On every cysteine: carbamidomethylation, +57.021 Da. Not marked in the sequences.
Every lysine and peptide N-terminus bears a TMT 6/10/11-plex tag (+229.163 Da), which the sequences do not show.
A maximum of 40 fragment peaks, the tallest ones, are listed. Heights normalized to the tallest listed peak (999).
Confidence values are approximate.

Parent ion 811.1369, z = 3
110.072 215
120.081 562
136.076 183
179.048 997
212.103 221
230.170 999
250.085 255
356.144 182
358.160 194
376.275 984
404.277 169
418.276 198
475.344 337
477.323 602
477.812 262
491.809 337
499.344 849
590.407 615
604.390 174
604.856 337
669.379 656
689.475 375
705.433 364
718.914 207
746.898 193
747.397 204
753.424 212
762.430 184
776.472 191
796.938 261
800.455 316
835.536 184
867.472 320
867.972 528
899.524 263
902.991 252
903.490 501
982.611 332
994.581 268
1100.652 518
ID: KTFFPEEVSSMVLTK via the M+1 peak
Confidence: 0.99
Mods: only the fixed ones; Elemental formula: C104[13C]12H187N20[15N]3O30S; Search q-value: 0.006; Measured neutral mass: 2430.389 Da (M+1 peak); Residues the ladder does not order: K1-F3, P5-E6, S10-M11
What each peak is: 120.081 (imm. F), 230.170 (cleaved tag), 356.144 (internal PEE), 358.160 (internal EEV), 376.275 (y1), 418.276 (b3^2+), 477.323 (y2), 491.809 (b4^2+), 590.407 (y3), 604.856 (b6^2+), 669.379 (b7^2+), 689.475 (y4), 718.914 (b8^2+), 753.424 (b9-H2O^2+), 762.430 (b9^2+), 796.938 (b10-H2O^2+), 835.536 (b3), 982.611 (b4), 994.581 (y7)

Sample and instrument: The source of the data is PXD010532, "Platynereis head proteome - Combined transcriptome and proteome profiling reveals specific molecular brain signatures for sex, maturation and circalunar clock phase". The sample is from Platynereis dumerilii. The study profiles head proteomes of the marine annelid Platynereis dumerilii across sex, sexual maturation stage (immature, premature, mature) and circalunar phase (new moon versus free-running full moon), alongside transcriptomes from the same samples. A second TMT set compared immature animals at new moon and free-running full moon to confirm the strong lunar regulation of proteins. Sample conditions: material: head; time: immature; mixed in run: new moon and free-running full moon, immature heads. The digest was prepared with trypsin. Peptides were fragmented with HCD and the spectra were recorded on Q Exactive.